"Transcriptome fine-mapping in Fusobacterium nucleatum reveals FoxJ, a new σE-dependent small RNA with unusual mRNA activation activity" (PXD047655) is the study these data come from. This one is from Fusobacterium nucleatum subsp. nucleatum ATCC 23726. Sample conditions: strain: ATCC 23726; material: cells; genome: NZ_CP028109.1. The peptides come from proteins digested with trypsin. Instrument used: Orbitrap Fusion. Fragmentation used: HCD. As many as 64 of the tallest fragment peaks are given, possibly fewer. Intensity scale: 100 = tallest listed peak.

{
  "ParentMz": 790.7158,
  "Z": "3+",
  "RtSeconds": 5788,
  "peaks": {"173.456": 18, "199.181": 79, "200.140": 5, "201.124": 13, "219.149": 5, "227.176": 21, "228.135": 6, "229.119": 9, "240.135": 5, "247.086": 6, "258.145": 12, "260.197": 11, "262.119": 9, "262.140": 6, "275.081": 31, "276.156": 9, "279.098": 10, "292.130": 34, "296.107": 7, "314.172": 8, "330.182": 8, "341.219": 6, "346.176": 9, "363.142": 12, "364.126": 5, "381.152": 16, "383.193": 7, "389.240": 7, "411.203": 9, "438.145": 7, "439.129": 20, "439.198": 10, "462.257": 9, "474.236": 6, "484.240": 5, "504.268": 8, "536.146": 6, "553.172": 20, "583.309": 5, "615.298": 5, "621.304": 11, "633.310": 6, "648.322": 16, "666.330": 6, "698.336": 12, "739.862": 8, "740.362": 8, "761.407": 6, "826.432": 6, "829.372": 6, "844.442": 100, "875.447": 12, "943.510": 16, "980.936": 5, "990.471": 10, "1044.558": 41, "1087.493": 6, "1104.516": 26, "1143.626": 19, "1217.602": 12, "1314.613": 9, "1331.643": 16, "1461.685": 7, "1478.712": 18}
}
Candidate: LINC(cam)YDIFNLNDNKEDIEK, almost certain
Mods: carbamidomethylation on C4; Theoretical neutral mass: 2369.1209 Da; Mass error: +2.0 ppm; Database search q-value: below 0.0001; Taxon: Fusobacterium nucleatum; Neutral mass: 2369.126 Da; Order taken from the database: C4-I7, E18-K19
Annotation: a2 199.18 | b2 227.18 | y2-H2O 258.15 | y2 276.16 | b3 341.22 | y3 389.24 | int NC(cam)Y 438.15 | int C(cam)YD 439.13 | y4 504.27 | int NC(cam)YD 553.17 | y5-H2O 615.30 | y5 633.31 | y11^2+ 666.33 | y12^2+ 739.86 | y12^2+ M+1 740.36 | y6 761.41 | y7 875.45 | y8 990.47 | y9-NH3 1087.49 | y9 1104.52 | y10 1217.60 | y11-NH3 1314.61 | y11 1331.64 | y12-NH3 1461.69 | y12 1478.71